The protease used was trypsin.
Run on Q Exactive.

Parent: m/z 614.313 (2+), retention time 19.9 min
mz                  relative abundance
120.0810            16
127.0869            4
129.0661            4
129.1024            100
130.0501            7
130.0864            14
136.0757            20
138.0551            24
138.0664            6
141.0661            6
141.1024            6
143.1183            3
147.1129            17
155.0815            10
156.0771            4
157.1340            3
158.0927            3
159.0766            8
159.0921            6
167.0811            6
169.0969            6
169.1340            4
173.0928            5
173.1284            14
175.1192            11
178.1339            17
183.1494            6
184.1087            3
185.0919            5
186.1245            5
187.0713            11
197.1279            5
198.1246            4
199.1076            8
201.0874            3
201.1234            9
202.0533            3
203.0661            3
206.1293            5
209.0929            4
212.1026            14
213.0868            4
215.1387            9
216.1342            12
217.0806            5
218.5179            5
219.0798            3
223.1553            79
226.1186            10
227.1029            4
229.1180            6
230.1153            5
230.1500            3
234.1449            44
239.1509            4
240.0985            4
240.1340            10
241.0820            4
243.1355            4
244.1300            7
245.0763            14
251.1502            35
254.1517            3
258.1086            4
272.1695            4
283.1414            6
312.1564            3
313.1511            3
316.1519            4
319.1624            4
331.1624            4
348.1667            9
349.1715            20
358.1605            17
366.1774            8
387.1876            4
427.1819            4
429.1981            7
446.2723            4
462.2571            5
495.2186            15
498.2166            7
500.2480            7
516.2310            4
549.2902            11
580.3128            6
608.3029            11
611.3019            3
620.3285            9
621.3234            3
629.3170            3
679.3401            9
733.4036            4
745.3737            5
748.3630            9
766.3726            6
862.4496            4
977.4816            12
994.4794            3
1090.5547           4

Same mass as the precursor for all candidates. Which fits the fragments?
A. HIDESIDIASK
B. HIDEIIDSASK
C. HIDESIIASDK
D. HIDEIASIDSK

D (HIDEIASIDSK).

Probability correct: 99%
Fragment matches:
- 129.1024: y1-H2O
- 130.0864: y1-NH3
- 147.1129: y1
- 216.1342: y2-H2O
- 223.1553: a2
- 234.1449: y2
- 251.1502: b2
- 316.1519: SID internal
- 331.1624: y3-H2O
- 348.1667: b3-H2O
- 349.1715: y3
- 358.1605: IDE internal
- 366.1774: b3
- 387.1876: ASID internal
- 429.1981: DEIA internal
- 462.2571: y4
- 495.2186: b4
- 549.2902: y5
- 580.3128: a5
- 608.3029: b5
- 620.3285: y6
- 679.3401: b6
- 733.4036: y7
- 748.3630: b7-H2O
- 766.3726: b7
- 862.4496: y8
- 977.4816: y9
- 994.4794: b9
- 1090.5547: y10